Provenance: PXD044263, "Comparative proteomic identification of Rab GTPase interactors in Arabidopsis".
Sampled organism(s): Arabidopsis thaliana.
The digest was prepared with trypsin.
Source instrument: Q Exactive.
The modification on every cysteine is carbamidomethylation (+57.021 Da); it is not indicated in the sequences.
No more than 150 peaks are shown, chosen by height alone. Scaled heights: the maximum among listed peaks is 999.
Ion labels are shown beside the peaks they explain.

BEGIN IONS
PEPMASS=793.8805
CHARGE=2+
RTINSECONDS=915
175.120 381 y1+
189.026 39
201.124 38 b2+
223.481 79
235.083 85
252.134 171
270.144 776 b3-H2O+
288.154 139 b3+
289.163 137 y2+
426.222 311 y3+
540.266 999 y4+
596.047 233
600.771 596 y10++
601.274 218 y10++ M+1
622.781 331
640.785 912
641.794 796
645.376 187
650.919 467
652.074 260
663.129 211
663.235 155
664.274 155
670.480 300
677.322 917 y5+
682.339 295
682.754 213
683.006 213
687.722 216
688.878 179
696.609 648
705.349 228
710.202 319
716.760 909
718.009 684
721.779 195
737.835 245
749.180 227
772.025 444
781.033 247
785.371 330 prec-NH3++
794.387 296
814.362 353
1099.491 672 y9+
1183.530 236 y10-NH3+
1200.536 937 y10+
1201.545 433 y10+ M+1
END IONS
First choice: LSSVTGNNHHNHNR (0.99)
Chemical formula: C63H99N27O22; Error: +0.4 ppm; Bond coverage: 9 of 13; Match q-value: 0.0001; Measured neutral mass: 1585.746 Da; Residues whose order the peaks leave open: L1-S2, G6-H9